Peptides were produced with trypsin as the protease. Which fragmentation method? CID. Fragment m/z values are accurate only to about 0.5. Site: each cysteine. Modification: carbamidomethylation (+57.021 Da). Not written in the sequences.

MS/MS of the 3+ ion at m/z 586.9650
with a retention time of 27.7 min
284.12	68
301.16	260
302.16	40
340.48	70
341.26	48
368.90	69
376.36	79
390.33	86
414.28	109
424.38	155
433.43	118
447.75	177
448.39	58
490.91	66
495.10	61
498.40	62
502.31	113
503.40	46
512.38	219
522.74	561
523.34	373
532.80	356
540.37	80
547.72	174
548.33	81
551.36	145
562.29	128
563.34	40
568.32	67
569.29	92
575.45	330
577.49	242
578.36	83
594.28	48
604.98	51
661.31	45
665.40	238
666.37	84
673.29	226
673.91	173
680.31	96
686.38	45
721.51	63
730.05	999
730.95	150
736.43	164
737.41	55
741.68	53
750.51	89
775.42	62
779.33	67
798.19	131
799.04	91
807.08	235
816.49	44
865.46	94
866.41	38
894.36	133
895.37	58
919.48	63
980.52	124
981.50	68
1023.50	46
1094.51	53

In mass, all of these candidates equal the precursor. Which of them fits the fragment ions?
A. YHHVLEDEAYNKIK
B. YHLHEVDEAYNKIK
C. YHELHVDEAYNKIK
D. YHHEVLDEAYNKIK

Answer B: YHLHEVDEAYNKIK. The number of matched b and y ions is 23 for A, 29 for B, 25 for C and 25 for D.

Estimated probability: 99%
Interpreted peaks: 502.31 y4 | 665.40 y5 | 736.43 y6 | 368.90 y6(2+) | 865.46 y7 | 433.43 y7(2+) | 980.52 y8 | 490.91 y8(2+) | 540.37 y9(2+) | 604.98 y10(2+) | 673.29 y11(2+) | 730.05 y12(2+) | 532.80 y13(3+) | 301.16 b2 | 414.28 b3 | 551.36 b4 | 680.31 b5 | 779.33 b6 | 390.33 b6(2+) | 894.36 b7 | 447.75 b7(2+) | 1023.50 b8 | 512.38 b8(2+) | 1094.51 b9 | 547.72 b9(2+) | 686.38 b11(2+) | 750.51 b12(2+) | 807.08 b13(2+) | 424.38 y7-H2O(2+) | 503.40 y4+i | 666.37 y5+i | 737.41 y6+i | 866.41 y7+i | 895.37 b7+i | 981.50 y8+i